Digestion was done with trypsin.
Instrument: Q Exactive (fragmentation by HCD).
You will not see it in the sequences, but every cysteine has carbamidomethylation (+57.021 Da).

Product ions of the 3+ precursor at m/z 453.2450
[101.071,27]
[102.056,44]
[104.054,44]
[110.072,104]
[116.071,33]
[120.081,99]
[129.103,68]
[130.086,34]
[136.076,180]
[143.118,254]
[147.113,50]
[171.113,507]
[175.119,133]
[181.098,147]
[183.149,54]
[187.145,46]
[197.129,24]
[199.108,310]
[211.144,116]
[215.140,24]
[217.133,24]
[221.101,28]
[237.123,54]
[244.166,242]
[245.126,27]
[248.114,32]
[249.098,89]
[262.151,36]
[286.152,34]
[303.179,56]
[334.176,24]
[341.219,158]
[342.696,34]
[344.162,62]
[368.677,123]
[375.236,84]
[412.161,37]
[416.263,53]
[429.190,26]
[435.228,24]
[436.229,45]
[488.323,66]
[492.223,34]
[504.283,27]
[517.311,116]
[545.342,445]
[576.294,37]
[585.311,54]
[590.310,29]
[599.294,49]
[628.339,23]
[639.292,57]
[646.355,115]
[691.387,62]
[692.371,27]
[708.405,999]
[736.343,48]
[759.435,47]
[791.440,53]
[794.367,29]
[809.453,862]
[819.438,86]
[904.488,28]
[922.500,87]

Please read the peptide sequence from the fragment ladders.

Precursor at m/z 453.2450 and 3+, hence neutral mass 1356.713 Da.

y-ion ladder, read starting at the C-terminus, from H2O plus a proton (19.018):
y1 175.119: +156.101 = R
y2 303.179: +128.060 = Q
y3 416.263: +113.084 = L/I
y4 517.311: +101.048 = T
y5 646.355: +129.044 = E
y6 759.435: +113.080 = L/I
y7 922.500: +163.065 = Y
What is left from the last y ion to MH+: 435.22 = a gap, left open

b ladder as read from the N-terminus, with a proton (1.007) as the base:
b2 171.113: +170.106 = a gap that could be A + V, or G + L/I
b4 436.229: +265.116 = a gap that could be H + Q
b5 599.294: +163.065 = Y

Partial sequence: <gap 170.106><gap 265.116>YLETLQR. L = Leu or Ile.

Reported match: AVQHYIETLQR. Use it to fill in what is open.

Gap 170.106 -> AV (170.106)
Gap 265.116 -> QH (265.117)
Whole peptide: calculated 1356.715 Da, measured 1356.713.

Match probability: 99%
Annotated peaks: b2 at 171.113, a2 at 143.118, immonium Y at 136.076, y1 at 175.119, y4 at 517.311, y5 at 646.355, immonium H at 110.072, y7 at 922.500, y2 at 303.179, y9-H2O++ at 585.311, y3 at 416.263, b5 at 599.294, y6 at 759.435, b4 at 436.229, immonium E at 102.056, y2-NH3 at 286.152, y7-H2O at 904.488, immonium Q at 101.071, QHY internal at 429.190, y5-H2O at 628.339